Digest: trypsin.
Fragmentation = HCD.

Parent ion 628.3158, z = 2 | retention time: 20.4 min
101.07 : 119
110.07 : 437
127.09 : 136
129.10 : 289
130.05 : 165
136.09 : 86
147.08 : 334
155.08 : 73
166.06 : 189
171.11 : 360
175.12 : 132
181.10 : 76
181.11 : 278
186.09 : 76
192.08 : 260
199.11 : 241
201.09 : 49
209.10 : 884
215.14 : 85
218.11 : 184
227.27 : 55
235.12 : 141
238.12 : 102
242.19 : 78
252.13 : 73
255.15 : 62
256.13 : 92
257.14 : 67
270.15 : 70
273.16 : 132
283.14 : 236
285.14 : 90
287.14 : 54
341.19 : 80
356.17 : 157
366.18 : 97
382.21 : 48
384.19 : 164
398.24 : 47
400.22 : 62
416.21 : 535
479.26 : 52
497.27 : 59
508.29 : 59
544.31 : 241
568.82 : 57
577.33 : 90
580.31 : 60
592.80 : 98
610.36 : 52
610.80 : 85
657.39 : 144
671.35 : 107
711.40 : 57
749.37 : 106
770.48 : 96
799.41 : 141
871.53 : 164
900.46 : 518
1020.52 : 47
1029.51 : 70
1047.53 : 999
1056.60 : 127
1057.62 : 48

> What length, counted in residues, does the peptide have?
10 residues.

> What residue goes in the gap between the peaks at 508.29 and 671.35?
The gap amounts to 163.06; the matching residue is tyrosine (Y) at residue mass 163.06.

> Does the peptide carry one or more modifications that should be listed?
None to report.

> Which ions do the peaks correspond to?
y1 +R = 175.12; y4 +GYL = 508.29; y5 +Y = 671.35; y6 +Q = 799.41; y7 +T = 900.46; y8 +F = 1047.53; y9²⁺ +H = 592.80; b2 +AH = 209.10; b3 +F = 356.17; y8-H2O = 1029.51; a2 = 181.11; imm Q = 101.07; imm H = 110.07

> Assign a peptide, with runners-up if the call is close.
AHFTQYGYLR
Estimated confidence: high
Alternative assignments: none

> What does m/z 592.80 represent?
The peak at m/z 592.80 is assigned to y9²⁺, which represents the last 9 residues (HFTQYGYLR), charge 2+.

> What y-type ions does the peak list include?
y1, y4, y5, y6, y7, y8 and y9.

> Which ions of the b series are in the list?
b2 and b3.

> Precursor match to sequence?
Calculated m/z: 628.3146; error: +2.0 ppm.